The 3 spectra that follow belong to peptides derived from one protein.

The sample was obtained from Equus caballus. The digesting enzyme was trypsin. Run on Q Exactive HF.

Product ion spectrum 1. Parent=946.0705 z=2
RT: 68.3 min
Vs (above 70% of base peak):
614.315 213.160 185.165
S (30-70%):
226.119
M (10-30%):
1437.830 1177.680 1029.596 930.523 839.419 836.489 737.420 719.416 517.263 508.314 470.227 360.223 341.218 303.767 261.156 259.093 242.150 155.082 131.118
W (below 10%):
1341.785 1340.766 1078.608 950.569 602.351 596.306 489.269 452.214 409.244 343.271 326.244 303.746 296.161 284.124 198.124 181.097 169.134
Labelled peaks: y2 = 261.156, y3 = 360.223, y4 = 489.269, y5 = 602.351, y8 = 930.523, y9 = 1029.596, y12 = 1340.766, y13 = 1437.830, y13^2 = 719.416, b2 = 213.160, b3 = 326.244, a2 = 185.165, int QP-CO = 198.124, int QP = 226.119, int LQ = 242.150, int PPT = 296.161, int VLQ = 341.218, int PPTI = 409.244, int PPTIV = 508.314
Leading candidate: IVLQPPTIVTQVIEVNK
How sure: 0.99
Alternative assignments: n/a

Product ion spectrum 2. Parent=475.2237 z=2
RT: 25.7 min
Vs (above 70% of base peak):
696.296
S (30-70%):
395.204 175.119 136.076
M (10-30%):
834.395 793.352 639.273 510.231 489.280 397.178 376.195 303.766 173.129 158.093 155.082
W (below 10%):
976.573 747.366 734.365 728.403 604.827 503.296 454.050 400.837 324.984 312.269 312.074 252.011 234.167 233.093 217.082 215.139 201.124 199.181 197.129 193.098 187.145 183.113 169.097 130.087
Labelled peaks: y1 = 175.119, y3 = 395.204, y4 = 510.231, y5 = 639.273, y6 = 696.296, y7 = 793.352, y7^2 = 397.178, y1-NH3 = 158.093, int PG = 155.082, int VP = 197.129, imm(Y) = 136.076
Leading candidate: GVPGEDGYR
How sure: 0.99
Alternative assignments: n/a
Probably mixed in: LSEELSGGR [z=2] - b2 = 201.124, y4 = 376.195, y5 = 489.280, y7 = 747.366, y8 = 834.395

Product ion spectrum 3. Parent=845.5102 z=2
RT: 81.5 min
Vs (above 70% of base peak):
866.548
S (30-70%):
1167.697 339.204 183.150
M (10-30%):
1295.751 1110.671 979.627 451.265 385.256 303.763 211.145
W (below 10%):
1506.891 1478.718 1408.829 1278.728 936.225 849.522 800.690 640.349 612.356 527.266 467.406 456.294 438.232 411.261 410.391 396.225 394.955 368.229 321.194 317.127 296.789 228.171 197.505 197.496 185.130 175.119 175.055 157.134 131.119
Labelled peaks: y1 = 175.119, y3 = 385.256, y4 = 456.294, y8 = 866.548, y9 = 979.627, y10 = 1110.671, y11 = 1167.697, y12 = 1295.751, y13 = 1408.829, b2 = 185.130, y3-NH3 = 368.229, y8-NH3 = 849.522, y12-NH3 = 1278.728, a2 = 157.134, int PL-CO = 183.150, int PL = 211.145, int QGM = 317.127, int PLQ = 339.204, int PLQG = 396.225, int LPSL = 411.261, int PLQGM = 527.266, int PLQGML = 640.349
Leading candidate: IAPLQGMLPSLLAPLR
How sure: 0.99
Alternative assignments: n/a

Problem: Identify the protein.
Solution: Collagen alpha-3(VI) chain (COL6A3, A0A5F5PTP6).